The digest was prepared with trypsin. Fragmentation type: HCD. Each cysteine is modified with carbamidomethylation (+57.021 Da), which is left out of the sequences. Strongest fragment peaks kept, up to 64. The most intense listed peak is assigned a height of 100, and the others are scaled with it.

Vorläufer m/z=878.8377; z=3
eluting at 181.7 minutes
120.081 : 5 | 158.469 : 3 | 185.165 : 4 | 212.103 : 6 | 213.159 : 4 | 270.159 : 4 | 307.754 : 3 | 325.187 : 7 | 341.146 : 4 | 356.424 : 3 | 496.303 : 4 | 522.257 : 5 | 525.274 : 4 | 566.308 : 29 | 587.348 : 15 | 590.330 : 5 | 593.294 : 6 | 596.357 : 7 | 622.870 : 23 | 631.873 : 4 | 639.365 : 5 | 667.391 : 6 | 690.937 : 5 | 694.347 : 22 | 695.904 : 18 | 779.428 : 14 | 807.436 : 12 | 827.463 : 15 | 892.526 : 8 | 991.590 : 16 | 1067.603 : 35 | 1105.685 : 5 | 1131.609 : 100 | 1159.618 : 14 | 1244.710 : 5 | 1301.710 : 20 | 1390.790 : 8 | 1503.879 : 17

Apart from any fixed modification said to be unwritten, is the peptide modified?
Yes (oxidation on M23).

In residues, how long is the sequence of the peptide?
Number of residues: 25.

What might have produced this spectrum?
KHTILADIVISAAGIPNLITADM(ox)IK
Match confidence: firm

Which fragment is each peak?
1131.609 = y10, 1067.603 = y10-CH4SO, 566.308 = y10 2+, 622.870 = b12-H2O 2+, 694.347 = y6, 1301.710 = y12, 695.904 = b14 2+, 1503.879 = b15, 991.590 = b9, 587.348 = b11-H2O 2+, 779.428 = b7, 807.436 = y7, 892.526 = b8, 1390.790 = b14, 325.187 = IPN internal, 596.357 = b11 2+, 667.391 = b13 2+, 593.294 = y5, 212.103 = PN internal, 1244.710 = y11, 522.257 = y4, 496.303 = b9 2+, 213.159 = IV internal, 631.873 = b12 2+, 185.165 = IV-CO internal

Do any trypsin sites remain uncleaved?
1; cleavage was missed after K1.

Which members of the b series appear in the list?
b7, b8, b9, b11, b12, b13, b14 and b15.

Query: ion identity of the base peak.
m/z 1131.609: y10, the last 10 residues (PNLITADMIK), charge 1+.